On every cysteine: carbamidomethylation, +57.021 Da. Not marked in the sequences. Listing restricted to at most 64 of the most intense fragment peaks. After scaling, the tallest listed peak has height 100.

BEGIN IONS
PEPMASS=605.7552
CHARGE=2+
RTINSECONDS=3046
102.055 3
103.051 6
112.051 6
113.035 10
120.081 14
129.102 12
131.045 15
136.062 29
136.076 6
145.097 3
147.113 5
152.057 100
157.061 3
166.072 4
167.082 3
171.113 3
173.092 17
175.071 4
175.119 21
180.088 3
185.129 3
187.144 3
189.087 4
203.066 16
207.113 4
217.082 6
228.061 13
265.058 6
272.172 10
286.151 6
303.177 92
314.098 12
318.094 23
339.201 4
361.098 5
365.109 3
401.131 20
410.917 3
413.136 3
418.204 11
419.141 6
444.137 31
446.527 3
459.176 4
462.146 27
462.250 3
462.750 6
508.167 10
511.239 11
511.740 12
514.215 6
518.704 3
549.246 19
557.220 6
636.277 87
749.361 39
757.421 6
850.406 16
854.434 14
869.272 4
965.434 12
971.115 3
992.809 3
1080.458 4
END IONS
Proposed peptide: (+43.01)-SDDTLSMDQR
Confidence in the match: 99%
Close rivals: nothing close
PTMs: carbamylation on the N-terminus
Chemical formula: C45H75N15O22S
Monoisotopic mass: 1209.4932 Da
Explained intensity: 49%
Backbone bonds with an ion: 9 of 9
Taxon: Homo sapiens
Stretches of unproven order: none
Assigned peaks:
a1+: 103.051
b1+: 131.045
y1+: 175.119
int DT-CO: 189.087
int DT: 217.082
b2-H2O+: 228.061
y2-NH3+: 286.151
y2+: 303.177
b3+: 361.098
y3+: 418.204
b4-H2O+: 444.137
b4+: 462.146
y4+: 549.246
b5-H2O+: 557.220
y5+: 636.277
y6+: 749.361
y7+: 850.406
y8+: 965.434
y9+: 1080.458

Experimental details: Sample: Homo sapiens. Tissue lysis, tryptic digestion, phosphopeptide enrichment, LC-MS/MS on a Q Exactive. Experimental condition: method: Q Exactive. Ion dissociation was performed by HCD.